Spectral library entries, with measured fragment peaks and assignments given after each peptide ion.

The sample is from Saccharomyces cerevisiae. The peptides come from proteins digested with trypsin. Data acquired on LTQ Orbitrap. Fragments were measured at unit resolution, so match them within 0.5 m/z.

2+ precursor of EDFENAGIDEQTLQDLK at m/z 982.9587
357.4 5 y3-H2O+
375.4 10 y3+
486.1 4
502.7 5
503.4 8 y4+
509.4 5
532.2 4
541.2 5
561.3 4
598.5 8 y5-H2O+
616.5 18 y5+
618.4 6 b5-NH3+
624.1 5
665.7 5
682.5 4
685.3 4
688.4 26 b6-H2O+
689.3 11
697.4 4
706.5 8 b6+
709.5 5
717.5 31 y6+
723.0 8 y13++
745.2 15 b7-H2O+
746.3 7
777.3 11
781.6 5
782.2 4
801.4 4
810.5 4
816.1 5
816.9 8
828.5 10 y7-NH3+
833.4 7
834.3 13
839.3 5
841.0 15
845.1 4
845.8 14
846.5 5
857.4 6
858.6 32
859.5 18
861.0 18 y15++
867.4 5
876.5 29 b8+
877.8 5
904.4 8
906.1 5
925.2 6
934.2 8
936.2 7
937.5 7
939.4 10
940.5 4
944.5 6
948.3 5
952.2 44
953.5 57
954.7 6
956.5 25 y8-H2O+
961.0 17
961.9 5
964.6 20
965.2 61
965.9 15
966.6 8
970.4 9
971.6 9
973.9 12 parent-H2O++
974.7 5
994.6 5
1071.7 8 y9-H2O+
1072.7 6
1089.0 13
1089.7 100 y9+
1107.5 17
1108.4 4
1120.4 5 b10+
1193.4 9
1194.2 5
1195.0 6
1202.6 21 y10+
1241.5 5
1248.4 9 b11+
1259.7 86 y11+
1294.6 4
1312.7 13 y12-H2O+
1330.6 18 y12+
1331.5 9 y12+ M+1
1349.8 5
1409.5 4
1426.6 5
1427.5 10
1444.7 26 y13+
1462.6 13 b13+
1573.9 6
1590.5 15 b14+
1705.7 21 b15+
1818.6 11
Match probability: 0.99

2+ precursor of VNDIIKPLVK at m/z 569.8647
197.2 3 b2-NH3+
201.2 3
213.9 6
215.1 5
232.2 8
329.2 20 b3+
343.3 5
347.3 5
397.3 10
398.2 3
405.9 5
414.1 12
416.4 4
424.2 4 b4-H2O+
425.2 4
432.2 6
438.1 11
439.3 4
442.2 11 b4+
446.3 3
456.3 33 y4+
457.4 6 y4+ M+1
462.5 6
463.4 28 y8++
466.3 7
467.3 4
477.4 3
478.3 18
479.4 5
484.3 9
485.2 7
493.2 6
502.7 3
503.4 12
504.5 4
510.6 5
511.5 10
512.5 5
517.4 4
520.3 24 y9++
521.0 8
522.4 100
523.5 23
525.8 4
526.5 3
527.4 3 a5+
529.2 18
530.4 5
534.5 4
539.4 4
547.9 5
548.8 7
551.5 36
552.5 19
554.1 3
555.3 10 b5+
560.5 72 parent-H2O++
561.5 37
580.3 7
581.4 3
584.6 21 y5+
597.7 4
598.3 17
608.6 16
609.4 35
610.5 11
616.3 57
617.5 8
635.5 23
636.5 8
642.4 5
660.4 6
697.5 51 y6+
698.6 18 y6+ M+1
706.4 23
707.4 4
722.5 9
723.4 4
729.9 22
730.8 5
746.5 8
775.5 3
780.5 4 b7+
791.4 5
793.6 5
809.5 8
810.7 18 y7+
811.7 5 y7+ M+1
893.2 4
906.5 6
907.5 4
922.5 5
923.4 18
924.4 10
925.6 22 y8+
926.6 6 y8+ M+1
967.6 7
975.5 4
992.6 12 b9+
993.6 5 b9+ M+1
Match probability: 0.99